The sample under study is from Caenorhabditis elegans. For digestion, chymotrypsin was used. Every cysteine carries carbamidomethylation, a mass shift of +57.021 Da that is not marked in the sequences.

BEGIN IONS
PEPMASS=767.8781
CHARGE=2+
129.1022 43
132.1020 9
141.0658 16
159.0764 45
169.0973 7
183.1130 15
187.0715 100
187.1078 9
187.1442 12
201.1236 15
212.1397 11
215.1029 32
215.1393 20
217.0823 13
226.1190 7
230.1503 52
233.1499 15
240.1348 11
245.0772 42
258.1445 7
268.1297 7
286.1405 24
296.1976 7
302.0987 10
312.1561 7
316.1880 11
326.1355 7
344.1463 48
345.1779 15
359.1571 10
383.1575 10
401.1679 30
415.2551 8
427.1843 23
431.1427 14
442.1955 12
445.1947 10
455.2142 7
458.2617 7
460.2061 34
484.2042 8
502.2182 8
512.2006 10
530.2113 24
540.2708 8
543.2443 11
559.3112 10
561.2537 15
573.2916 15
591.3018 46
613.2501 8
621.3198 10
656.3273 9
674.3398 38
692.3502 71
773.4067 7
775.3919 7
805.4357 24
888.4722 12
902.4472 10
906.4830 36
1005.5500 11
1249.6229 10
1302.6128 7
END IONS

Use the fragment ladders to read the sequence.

Since the precursor at m/z 767.8781 has charge 2+, its neutral mass is 1533.742 Da.

y ions: C-terminus first, starting mass water plus a proton (19.018):
y1 132.1020: +113.0842 = L/I
y2 233.1499: +101.0479 = T
y ion 591.3018: +358.1519 = residues left unassigned
y ion 692.3502: +101.0484 = T
y ion 805.4357: +113.0855 = L/I
y ion 906.4830: +101.0473 = T
y ion 1005.5500: +99.0670 = V
y ion 1249.6229: +244.0729 = possibly D + E, or M(+15.99) + P
From the last y ion to the whole peptide (MH+): 285.13 = possibly E + R

Starting from a proton (1.007), the b series reads from the N-terminus:
b ion 187.0715: +186.0642 = possibly W, or A + D, or E + G
b ion 286.1405: +99.0690 = V
b ion 401.1679: +115.0274 = D
b ion 530.2113: +129.0434 = E
b ion 1302.6128: +772.4015 = residues left unassigned
The last b ion falls 214.13 short of MH+ minus water, which corresponds to possibly L/I + T

From these steps alone: <gap 186.0642>VDEVTLT<gap 358.1519>TL. Mass does not tell L from I, so L stands for either.

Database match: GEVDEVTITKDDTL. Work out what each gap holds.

GE accounts for the 186.0642 gap (calc. 186.064).
KDD accounts for the 358.1519 gap (calc. 358.149).
The peptide's calculated mass is 1533.741 Da.

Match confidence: secure
Interpreted peaks: 132.1020 (y1), 159.0764 (a2), 183.1130 (internal-VT-H2O), 187.0715 (b2), 187.1078 (internal-VD-CO), 201.1236 (internal-VT), 212.1397 (internal-TK-H2O), 215.1029 (internal-VD), 215.1393 (y2-H2O), 217.0823 (internal-DT), 230.1503 (internal-TK), 233.1499 (y2), 245.0772 (internal-DE), 258.1445 (a3), 268.1297 (b3-H2O), 286.1405 (b3), 316.1880 (internal-TIT), 326.1355 (internal-EVD-H2O), 344.1463 (internal-EVD), 345.1779 (internal-TKD), 359.1571 (internal-KDD), 383.1575 (b4-H2O), 401.1679 (b4), 415.2551 (internal-VTIT), 445.1947 (y4-H2O), 458.2617 (internal-ITKD), 460.2061 (internal-TKDD), 502.2182 (a5), 512.2006 (b5-H2O), 530.2113 (b5), 573.2916 (y5-H2O), 591.3018 (y5), 674.3398 (y6-H2O), 692.3502 (y6), 805.4357 (y7), 888.4722 (y8-H2O), 906.4830 (y8), 1005.5500 (y9), 1249.6229 (y11), 1302.6128 (b12)